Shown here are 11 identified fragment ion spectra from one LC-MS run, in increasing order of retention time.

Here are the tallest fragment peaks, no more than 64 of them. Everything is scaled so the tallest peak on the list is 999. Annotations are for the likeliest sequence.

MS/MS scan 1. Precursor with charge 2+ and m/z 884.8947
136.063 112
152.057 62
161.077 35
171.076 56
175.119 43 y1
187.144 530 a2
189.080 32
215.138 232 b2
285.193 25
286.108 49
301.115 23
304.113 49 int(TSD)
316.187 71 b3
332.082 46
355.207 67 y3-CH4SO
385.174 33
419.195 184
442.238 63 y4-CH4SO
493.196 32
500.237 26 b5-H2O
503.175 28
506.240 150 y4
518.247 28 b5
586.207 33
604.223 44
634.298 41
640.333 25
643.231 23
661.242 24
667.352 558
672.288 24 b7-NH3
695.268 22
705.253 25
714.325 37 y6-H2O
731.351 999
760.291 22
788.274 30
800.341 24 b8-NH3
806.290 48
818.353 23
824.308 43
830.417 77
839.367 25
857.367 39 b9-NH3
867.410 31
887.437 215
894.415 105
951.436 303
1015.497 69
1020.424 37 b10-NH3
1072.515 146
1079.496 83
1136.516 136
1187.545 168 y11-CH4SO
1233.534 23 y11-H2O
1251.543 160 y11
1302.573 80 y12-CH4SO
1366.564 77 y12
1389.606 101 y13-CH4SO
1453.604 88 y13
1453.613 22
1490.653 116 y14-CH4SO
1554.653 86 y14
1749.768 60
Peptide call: TITSDNGQGYPESPM[Oxidation]R
Confidence: 90%
Theoretical neutral mass: 1767.7734 Da | Precursor error: +0.8 ppm | Share of listed intensity explained: 37% | Neutral mass: 1767.775 Da

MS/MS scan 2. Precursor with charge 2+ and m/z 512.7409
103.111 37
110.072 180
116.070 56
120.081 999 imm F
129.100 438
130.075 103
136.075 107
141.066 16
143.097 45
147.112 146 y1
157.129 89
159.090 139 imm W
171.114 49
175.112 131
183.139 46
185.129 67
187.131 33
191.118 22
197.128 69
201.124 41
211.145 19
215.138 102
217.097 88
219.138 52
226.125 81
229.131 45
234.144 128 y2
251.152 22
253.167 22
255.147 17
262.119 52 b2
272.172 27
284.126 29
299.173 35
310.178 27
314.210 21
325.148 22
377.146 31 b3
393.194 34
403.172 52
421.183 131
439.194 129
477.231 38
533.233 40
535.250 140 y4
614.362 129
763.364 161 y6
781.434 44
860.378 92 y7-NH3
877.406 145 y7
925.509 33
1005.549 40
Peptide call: FNDLDWSK
Confidence: 99%
Theoretical neutral mass: 1023.4662 Da | Precursor error: +1.1 ppm | Share of listed intensity explained: 42% | Neutral mass: 1023.467 Da

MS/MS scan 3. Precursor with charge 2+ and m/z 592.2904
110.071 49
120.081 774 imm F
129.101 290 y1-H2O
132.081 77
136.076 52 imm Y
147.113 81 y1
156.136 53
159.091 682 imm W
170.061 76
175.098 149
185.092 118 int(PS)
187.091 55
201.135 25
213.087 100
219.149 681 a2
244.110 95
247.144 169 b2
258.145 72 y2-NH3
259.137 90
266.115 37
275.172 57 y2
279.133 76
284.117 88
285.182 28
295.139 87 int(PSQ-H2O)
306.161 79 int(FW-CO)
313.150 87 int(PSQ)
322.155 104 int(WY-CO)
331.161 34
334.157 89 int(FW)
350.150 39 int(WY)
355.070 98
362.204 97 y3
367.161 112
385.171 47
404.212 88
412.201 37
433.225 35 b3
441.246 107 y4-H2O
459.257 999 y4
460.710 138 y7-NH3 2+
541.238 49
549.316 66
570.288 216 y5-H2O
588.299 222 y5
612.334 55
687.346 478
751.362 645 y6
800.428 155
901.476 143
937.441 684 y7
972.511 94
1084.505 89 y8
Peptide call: VFWYEPSQK
Confidence: 99%
Theoretical neutral mass: 1182.5710 Da | Precursor error: -4.0 ppm | Share of listed intensity explained: 73% | Neutral mass: 1182.566 Da
Looks chimeric with: DPATLPWGAEK, 2+, precursor 592.80. Ions: b2 213.087, b4 385.171, y4 404.212, y6 687.346, y7 800.428, y8 901.476, y9 972.511

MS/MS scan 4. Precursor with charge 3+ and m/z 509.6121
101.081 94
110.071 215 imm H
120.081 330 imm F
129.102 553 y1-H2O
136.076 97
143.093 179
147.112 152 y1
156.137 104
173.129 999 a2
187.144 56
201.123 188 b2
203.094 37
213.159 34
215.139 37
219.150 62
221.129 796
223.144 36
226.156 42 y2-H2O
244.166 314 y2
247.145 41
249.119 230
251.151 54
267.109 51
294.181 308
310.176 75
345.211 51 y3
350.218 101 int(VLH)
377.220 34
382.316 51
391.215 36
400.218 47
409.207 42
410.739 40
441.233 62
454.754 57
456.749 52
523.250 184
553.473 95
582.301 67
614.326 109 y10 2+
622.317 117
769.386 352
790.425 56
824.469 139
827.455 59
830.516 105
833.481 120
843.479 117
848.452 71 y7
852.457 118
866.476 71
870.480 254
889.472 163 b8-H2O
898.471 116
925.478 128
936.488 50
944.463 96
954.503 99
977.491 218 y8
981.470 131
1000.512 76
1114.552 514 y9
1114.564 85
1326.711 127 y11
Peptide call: SIVLHELDQFTPK
Confidence: 99%
Theoretical neutral mass: 1525.8140 Da | Precursor error: +0.3 ppm | Share of listed intensity explained: 44% | Neutral mass: 1525.814 Da

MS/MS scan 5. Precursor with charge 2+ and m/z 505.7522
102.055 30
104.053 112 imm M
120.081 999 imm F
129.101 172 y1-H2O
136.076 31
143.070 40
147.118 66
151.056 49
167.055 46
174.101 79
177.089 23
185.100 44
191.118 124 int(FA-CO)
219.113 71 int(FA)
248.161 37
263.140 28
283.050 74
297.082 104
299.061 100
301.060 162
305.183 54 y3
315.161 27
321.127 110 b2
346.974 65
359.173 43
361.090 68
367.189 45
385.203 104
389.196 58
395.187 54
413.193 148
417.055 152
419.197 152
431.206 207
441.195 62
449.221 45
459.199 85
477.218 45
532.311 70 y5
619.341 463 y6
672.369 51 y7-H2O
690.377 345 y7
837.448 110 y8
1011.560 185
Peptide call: [Acetyl]-MFASINSAK
Confidence: 99%
Theoretical neutral mass: 1009.4903 Da | Precursor error: -0.4 ppm | Share of listed intensity explained: 52% | Neutral mass: 1009.490 Da

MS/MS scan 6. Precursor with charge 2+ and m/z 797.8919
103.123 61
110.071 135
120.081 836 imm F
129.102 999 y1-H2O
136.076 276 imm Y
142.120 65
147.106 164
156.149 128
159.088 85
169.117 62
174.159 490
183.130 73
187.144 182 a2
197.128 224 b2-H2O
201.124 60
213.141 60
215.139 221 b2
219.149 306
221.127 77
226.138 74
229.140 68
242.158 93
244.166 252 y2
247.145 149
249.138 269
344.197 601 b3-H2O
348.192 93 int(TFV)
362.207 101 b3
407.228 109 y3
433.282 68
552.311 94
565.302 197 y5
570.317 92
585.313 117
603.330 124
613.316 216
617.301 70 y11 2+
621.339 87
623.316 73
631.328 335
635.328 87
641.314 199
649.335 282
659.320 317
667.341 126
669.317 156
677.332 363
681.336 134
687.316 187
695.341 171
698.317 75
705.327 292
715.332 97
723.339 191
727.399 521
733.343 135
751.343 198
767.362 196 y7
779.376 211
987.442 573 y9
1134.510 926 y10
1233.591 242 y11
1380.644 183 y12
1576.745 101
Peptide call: ITFVFGYSDGTYPK
Confidence: 99%
Theoretical neutral mass: 1593.7715 Da | Precursor error: -1.4 ppm | Share of listed intensity explained: 46% | Neutral mass: 1593.769 Da

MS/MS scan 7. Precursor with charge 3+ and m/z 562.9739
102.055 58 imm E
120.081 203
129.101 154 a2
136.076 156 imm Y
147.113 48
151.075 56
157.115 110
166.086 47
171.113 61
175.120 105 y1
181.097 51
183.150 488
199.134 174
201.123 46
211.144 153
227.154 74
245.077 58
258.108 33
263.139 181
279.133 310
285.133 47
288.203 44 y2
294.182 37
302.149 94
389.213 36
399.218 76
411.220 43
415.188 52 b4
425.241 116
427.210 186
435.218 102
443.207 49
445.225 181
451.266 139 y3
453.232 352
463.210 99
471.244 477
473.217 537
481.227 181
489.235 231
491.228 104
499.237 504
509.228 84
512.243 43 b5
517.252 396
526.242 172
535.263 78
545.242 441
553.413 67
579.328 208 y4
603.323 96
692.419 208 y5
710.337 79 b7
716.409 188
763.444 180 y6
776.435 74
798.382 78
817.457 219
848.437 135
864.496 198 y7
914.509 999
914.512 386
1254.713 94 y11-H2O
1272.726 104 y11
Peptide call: VGEEPPTLTALQYLR
Confidence: 99%
Theoretical neutral mass: 1685.8988 Da | Precursor error: +0.6 ppm | Share of listed intensity explained: 17% | Neutral mass: 1685.900 Da

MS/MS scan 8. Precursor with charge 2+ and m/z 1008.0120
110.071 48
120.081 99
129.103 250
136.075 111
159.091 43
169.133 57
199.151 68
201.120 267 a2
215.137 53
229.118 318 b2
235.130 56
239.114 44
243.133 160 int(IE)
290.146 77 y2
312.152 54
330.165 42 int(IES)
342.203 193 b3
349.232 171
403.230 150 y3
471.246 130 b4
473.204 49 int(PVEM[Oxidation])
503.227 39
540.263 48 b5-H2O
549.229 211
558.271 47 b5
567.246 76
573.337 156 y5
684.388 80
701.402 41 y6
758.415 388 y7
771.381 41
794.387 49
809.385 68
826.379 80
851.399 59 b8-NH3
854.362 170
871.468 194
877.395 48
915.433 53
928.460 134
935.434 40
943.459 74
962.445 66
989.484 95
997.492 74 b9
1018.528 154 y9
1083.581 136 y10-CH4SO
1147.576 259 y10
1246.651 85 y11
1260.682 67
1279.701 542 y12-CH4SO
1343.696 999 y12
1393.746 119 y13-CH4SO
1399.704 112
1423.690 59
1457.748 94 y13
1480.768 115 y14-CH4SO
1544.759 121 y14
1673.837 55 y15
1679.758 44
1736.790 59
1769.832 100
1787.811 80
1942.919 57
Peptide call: DIIESNPVEM[Oxidation]LGQGIIDR
Confidence: 99%
Theoretical neutral mass: 2014.0041 Da | Precursor error: +2.6 ppm | Share of listed intensity explained: 61% | Neutral mass: 2014.009 Da

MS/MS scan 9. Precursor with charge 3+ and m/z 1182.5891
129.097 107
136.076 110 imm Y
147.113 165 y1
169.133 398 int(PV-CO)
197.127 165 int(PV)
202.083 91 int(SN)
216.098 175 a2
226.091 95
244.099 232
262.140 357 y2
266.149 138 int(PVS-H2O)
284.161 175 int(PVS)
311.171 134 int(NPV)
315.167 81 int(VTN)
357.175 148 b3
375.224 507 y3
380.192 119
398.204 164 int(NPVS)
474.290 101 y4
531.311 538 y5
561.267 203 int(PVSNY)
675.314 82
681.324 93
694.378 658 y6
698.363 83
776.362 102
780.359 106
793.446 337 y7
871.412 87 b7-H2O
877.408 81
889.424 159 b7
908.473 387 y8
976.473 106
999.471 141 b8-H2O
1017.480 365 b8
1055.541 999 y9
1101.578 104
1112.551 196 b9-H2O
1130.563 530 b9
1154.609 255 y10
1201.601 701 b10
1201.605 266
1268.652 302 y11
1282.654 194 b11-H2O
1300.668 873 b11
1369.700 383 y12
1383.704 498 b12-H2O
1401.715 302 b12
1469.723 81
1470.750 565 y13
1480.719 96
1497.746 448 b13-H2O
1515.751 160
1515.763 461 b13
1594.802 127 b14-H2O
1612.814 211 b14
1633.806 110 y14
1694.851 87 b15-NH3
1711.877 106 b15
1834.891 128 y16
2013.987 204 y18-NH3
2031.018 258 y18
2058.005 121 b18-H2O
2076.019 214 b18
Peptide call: ENLFFTHQLAVTNPVSNYTTNVFDVYGVIDK
Confidence: 99%
Theoretical neutral mass: 3544.7514 Da | Precursor error: -1.7 ppm | Share of listed intensity explained: 88% | Neutral mass: 3544.745 Da

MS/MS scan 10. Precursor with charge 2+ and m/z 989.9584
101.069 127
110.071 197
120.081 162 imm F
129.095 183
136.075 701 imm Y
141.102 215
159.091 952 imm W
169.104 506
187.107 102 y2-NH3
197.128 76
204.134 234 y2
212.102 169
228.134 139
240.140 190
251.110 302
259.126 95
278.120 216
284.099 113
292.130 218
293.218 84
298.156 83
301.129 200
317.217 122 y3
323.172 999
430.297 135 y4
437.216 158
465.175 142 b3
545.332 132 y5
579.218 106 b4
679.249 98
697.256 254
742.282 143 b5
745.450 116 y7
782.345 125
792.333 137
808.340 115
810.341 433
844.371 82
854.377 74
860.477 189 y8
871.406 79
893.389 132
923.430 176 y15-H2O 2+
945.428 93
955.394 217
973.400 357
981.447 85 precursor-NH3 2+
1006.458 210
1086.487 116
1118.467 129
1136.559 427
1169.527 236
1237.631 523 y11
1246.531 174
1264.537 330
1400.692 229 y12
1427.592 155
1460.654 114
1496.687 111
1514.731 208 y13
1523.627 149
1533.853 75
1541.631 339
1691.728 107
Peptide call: DYWNYTFEDSLDLLGK
Confidence: 99%
Theoretical neutral mass: 1977.8996 Da | Precursor error: +1.3 ppm | Share of listed intensity explained: 33% | Neutral mass: 1977.902 Da

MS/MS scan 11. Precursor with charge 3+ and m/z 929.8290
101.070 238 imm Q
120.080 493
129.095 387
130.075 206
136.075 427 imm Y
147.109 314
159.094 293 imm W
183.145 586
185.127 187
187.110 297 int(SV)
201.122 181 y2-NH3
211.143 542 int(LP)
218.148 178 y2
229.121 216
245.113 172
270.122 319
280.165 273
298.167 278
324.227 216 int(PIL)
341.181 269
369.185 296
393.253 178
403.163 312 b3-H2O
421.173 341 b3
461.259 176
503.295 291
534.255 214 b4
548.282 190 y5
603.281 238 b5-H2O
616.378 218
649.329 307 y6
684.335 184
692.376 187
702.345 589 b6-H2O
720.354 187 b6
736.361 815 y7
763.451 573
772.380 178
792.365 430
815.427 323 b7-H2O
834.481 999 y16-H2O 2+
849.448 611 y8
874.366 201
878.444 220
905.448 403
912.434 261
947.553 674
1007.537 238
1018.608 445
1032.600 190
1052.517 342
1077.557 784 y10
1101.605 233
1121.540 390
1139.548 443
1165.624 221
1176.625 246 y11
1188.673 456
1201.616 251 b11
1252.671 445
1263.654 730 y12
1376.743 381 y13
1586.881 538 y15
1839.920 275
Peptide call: EYQLSVLPDGVPILSVEVLSTSGWAK
Confidence: 99%
Theoretical neutral mass: 2786.4742 Da | Precursor error: -3.2 ppm | Share of listed intensity explained: 47% | Neutral mass: 2786.465 Da

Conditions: Protein digestion was performed with trypsin.